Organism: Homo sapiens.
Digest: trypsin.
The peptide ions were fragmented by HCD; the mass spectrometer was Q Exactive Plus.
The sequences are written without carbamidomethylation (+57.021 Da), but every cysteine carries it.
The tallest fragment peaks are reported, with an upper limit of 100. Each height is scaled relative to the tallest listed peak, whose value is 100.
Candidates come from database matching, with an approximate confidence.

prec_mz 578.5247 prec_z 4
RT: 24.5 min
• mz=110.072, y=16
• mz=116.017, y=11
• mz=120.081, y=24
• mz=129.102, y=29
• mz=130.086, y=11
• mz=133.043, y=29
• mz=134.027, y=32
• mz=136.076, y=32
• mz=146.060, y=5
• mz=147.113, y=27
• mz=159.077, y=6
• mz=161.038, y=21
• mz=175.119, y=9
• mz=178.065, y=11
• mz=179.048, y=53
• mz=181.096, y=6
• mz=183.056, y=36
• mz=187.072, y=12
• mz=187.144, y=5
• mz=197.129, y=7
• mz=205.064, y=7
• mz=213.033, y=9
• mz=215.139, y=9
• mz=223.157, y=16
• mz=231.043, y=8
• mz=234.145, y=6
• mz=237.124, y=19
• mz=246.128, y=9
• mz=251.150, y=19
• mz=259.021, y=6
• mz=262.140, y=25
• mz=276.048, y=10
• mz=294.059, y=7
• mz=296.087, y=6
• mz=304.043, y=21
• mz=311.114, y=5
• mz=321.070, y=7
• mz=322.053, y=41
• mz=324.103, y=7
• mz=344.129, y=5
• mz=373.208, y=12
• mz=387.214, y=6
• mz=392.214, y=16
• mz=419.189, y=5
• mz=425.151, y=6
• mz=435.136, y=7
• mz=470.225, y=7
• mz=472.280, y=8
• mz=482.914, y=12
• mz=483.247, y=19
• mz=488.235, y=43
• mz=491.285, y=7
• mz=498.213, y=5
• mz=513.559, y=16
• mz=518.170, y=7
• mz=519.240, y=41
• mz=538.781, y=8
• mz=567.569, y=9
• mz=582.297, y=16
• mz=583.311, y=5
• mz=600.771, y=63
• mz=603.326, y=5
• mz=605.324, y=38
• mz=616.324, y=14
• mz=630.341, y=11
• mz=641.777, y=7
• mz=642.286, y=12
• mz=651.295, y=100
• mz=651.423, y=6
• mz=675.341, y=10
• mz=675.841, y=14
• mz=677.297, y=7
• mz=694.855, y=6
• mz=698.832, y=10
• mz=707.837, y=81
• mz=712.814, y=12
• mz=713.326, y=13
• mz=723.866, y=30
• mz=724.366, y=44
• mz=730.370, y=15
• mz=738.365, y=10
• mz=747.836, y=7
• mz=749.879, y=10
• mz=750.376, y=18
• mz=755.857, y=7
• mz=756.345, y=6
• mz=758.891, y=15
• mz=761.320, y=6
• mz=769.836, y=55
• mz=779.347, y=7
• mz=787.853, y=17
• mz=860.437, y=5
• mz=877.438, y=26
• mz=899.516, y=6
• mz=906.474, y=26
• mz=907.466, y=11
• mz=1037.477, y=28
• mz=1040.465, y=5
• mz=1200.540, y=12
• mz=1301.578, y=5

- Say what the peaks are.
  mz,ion
769.836,b13(2+)
605.324,y6
129.102,y1-H2O
133.043,a1
147.113,y1
513.559,b13(3+)
392.214,y4
110.072,imm H
712.814,b12(2+)
130.086,y1-NH3
491.285,y5
641.777,b10(2+)
677.297,b11(2+)
387.214,y8(2+)
761.320,b13-NH3(2+)
234.145,y2
498.213,b4

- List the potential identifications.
  1) CSLHICITCHAANPANVSASK, probability 99%

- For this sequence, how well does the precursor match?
  Compared with the calculated m/z (578.5240), the error amounts to +1.3 ppm.

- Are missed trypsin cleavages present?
  Zero.

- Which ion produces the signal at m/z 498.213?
  m/z 498.213 is due to b4, that is, the first 4 residues (CSLH), charge 1+.